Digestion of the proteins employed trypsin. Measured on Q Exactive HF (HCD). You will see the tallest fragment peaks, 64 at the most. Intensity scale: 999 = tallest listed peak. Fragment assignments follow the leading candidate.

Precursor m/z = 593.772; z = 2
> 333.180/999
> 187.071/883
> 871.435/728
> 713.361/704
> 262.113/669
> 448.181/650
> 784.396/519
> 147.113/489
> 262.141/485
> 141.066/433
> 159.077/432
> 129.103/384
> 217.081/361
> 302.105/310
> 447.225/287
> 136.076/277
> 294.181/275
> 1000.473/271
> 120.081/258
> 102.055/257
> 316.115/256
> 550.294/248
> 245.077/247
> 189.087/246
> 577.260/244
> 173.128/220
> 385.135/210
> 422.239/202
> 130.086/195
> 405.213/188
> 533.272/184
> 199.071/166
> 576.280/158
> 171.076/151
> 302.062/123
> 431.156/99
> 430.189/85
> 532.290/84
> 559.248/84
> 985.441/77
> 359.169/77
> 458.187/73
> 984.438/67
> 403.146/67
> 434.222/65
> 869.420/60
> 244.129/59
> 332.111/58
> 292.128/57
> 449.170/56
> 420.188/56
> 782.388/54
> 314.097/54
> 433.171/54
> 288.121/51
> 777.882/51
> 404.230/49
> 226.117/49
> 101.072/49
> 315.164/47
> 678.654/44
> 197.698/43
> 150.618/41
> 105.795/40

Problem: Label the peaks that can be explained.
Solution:
101.072: immonium Q
102.055: immonium E
120.081: immonium F
129.103: y1-H2O
130.086: y1-NH3
136.076: immonium Y
147.113: y1
159.077: a2
187.071: b2
189.087: ES-CO internal
199.071: ES-H2O internal
217.081: ES internal
245.077: DE internal
288.121: a3
292.128: YQ internal
294.181: y2
314.097: DES-H2O internal
316.115: b3
332.111: DES internal
385.135: b4-H2O
403.146: b4
404.230: y3-H2O
405.213: y3-NH3
420.188: YQQ internal
422.239: y3
532.290: y4-H2O
533.272: y4-NH3
550.294: y4
713.361: y5
784.396: y6
871.435: y7
1000.473: y8

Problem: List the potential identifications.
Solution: ADESAYQQFK [very strong, 99%]

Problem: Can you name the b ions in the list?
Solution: b2, b3 and b4.

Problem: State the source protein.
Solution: UPF0342 protein BSQ49_03390 (BSQ49_03390, A0A3Q8CCN0, Liquorilactobacillus hordei), residues 33 to 42.

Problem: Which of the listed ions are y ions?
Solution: y1, y2, y3, y4, y5, y6, y7 and y8.